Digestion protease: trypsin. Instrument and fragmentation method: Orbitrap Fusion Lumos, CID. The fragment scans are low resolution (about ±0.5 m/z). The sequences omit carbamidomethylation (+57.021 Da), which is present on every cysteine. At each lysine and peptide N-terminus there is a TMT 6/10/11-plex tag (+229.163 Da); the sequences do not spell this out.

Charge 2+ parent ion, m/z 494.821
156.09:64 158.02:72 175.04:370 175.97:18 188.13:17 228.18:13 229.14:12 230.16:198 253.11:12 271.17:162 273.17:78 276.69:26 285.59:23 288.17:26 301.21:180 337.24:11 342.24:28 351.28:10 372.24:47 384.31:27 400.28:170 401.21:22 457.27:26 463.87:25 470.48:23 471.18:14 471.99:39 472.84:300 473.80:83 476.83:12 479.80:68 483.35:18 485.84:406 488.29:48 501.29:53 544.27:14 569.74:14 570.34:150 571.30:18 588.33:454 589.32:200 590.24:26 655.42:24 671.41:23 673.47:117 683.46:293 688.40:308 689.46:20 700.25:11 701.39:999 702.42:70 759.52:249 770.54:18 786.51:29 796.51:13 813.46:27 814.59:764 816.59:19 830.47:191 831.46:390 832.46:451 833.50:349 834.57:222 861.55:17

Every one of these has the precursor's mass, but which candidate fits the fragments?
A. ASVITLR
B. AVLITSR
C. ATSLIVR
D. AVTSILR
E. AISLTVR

AVTSILR, candidate D. Matched b and y ion counts: 6 for A, 6 for B, 4 for C, 10 for D and 7 for E.

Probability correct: 0.99
Marked peaks: b5 = 701.39 | b6 = 814.59 | b4 = 588.33 | prec-H2O++ = 485.84 | y1 = 175.04 | y6 = 688.40 | b5-H2O = 683.46 | y5 = 589.32 | b1 = 301.21 | b2 = 400.28 | y2-NH3 = 271.17 | b4-H2O = 570.34 | a5 = 673.47 | a1 = 273.17 | y1-NH3 = 158.02 | b5 13C = 702.42 | b3 = 501.29 | y4 = 488.29 | a2 = 372.24 | a6 = 786.51 | y3-NH3 = 384.31 | y5 13C = 590.24 | y2 = 288.17 | y6-NH3 = 671.41 | y6 13C = 689.46